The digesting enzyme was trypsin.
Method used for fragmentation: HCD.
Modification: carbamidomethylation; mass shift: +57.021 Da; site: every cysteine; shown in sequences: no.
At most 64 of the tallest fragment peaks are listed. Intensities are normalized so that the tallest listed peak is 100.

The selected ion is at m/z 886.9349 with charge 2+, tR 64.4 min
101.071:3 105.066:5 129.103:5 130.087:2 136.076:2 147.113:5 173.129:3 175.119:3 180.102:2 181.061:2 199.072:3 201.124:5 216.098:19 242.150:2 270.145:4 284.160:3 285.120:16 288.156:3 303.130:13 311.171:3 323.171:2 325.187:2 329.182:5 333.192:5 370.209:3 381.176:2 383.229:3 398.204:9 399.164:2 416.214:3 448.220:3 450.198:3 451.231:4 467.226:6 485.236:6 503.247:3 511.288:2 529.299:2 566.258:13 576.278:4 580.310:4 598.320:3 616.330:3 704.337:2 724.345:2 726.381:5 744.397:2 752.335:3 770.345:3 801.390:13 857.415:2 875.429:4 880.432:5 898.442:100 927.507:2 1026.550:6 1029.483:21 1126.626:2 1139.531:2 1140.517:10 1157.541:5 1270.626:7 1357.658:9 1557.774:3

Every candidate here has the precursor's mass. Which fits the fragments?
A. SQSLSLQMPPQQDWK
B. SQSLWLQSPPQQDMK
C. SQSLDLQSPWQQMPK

It's A: SQSLSLQMPPQQDWK. The matched b and y ions number 19 for A, 6 for B and 7 for C.

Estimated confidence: confident
Assigned peaks: 147.11 (y1+) | 333.19 (y2+) | 448.22 (y3+) | 576.28 (y4+) | 704.34 (y5+) | 801.39 (y6+) | 898.44 (y7+) | 1029.48 (y8+) | 1157.54 (y9+) | 1270.63 (y10+) | 1357.66 (y11+) | 1557.77 (y13+) | 216.10 (b2+) | 303.13 (b3+) | 416.21 (b4+) | 503.25 (b5+) | 616.33 (b6+) | 744.40 (b7+) | 875.43 (b8+) | 129.10 (y1-H2O+) | 130.09 (y1-NH3+) | 880.43 (y7-H2O+) | 1139.53 (y9-H2O+) | 1140.52 (y9-NH3+) | 199.07 (b2-NH3+) | 285.12 (b3-H2O+) | 398.20 (b4-H2O+) | 485.24 (b5-H2O+) | 598.32 (b6-H2O+) | 726.38 (b7-H2O+) | 857.42 (b8-H2O+) | 173.13 (int(SL-CO)) | 201.12 (int(SL)) | 242.15 (int(LQ)) | 270.15 (int(SLS-H2O)) | 288.16 (int(SLS)) | 311.17 (int(QSL-H2O)) | 323.17 (int(PPQ)) | 329.18 (int(QSL)) | 451.23 (int(PPQQ)) | 566.26 (int(PPQQD)) | 752.34 (int(PPQQDW)) | 101.07 (immonium Q)